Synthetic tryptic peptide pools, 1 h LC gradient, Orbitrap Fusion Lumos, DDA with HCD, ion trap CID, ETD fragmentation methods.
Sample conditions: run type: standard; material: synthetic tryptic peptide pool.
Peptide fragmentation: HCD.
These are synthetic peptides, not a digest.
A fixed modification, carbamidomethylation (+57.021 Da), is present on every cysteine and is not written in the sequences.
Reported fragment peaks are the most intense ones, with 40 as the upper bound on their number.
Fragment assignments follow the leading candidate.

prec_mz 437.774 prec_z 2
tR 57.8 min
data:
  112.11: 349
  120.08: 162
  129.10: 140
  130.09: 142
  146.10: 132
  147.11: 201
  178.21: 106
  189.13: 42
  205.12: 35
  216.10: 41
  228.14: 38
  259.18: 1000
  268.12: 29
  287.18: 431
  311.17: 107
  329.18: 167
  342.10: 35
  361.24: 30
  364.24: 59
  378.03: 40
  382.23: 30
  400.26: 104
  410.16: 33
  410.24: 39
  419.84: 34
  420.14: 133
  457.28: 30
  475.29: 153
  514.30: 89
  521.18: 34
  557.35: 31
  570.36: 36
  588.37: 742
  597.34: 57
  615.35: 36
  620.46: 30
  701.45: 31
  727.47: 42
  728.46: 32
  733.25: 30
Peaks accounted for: no ion series assigned
Candidate sequences: no peptide assigned